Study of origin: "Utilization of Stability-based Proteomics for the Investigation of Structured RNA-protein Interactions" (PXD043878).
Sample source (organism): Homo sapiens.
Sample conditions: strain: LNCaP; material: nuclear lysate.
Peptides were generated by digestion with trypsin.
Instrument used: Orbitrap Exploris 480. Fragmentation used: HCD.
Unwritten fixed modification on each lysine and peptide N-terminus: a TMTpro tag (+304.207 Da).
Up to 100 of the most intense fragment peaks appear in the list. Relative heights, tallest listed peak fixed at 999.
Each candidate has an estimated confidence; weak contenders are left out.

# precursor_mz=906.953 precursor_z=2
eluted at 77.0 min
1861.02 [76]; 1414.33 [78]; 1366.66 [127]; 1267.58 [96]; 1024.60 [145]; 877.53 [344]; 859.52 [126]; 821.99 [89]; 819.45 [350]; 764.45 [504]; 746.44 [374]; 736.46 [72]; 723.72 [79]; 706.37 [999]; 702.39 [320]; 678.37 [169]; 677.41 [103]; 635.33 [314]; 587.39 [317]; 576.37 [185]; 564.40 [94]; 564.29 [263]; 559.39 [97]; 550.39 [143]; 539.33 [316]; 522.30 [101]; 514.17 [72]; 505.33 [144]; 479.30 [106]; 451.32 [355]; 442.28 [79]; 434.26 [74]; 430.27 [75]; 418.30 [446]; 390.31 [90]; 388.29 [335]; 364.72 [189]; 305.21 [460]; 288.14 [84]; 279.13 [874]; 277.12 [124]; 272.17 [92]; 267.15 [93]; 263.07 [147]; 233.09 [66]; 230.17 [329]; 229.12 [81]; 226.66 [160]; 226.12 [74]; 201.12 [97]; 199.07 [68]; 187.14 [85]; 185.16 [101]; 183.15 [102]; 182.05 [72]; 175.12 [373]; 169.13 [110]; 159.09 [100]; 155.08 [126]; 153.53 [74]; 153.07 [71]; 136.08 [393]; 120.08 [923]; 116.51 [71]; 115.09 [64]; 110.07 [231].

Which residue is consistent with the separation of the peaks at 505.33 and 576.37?
Here the gap is 71.04, a match for alanine (A) with its residue mass of 71.04.

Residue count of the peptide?
13 residues.

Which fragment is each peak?
imm(F) (120.08) | imm(Y) (136.08) | y2 (279.13) | cleaved tag (305.21) | a1 (390.31) | b1 (418.30) | b2 (505.33) | b3 (576.37) | b4 (677.41) | a5 (736.46) | b5-H2O (746.44) | b5 (764.45) | b6-H2O (859.52) | b6 (877.53) | b7 (1024.60)

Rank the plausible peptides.
ISATSIFFESM(ox)PY
Chance of being right: 99%

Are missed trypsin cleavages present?
None were missed.

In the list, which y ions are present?
y2.

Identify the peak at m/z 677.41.
The peak at m/z 677.41 is assigned to b4, which represents the first 4 residues (ISAT), charge 1+.

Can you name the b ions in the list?
b1, b2, b3, b4, b5, b6 and b7.